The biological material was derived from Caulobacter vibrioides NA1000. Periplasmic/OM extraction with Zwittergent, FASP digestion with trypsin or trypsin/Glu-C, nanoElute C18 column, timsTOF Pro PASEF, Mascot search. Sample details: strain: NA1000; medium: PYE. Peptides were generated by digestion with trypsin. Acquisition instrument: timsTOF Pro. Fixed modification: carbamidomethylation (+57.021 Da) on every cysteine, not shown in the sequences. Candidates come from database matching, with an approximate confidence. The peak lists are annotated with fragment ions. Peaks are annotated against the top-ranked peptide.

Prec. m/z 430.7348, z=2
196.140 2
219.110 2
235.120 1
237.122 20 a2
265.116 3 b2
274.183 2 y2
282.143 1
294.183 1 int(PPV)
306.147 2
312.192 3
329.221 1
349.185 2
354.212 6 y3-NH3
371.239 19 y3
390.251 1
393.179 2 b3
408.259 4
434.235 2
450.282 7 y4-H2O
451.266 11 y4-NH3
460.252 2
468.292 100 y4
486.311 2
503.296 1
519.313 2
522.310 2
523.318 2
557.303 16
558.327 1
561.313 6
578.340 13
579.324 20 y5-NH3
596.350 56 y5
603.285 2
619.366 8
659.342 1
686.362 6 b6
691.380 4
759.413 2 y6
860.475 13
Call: TYQPPVR, very high, 99%
Elemental formula: C39H61N11O11
Bond coverage: 6 of 6
Protein's organism: Caulobacter vibrioides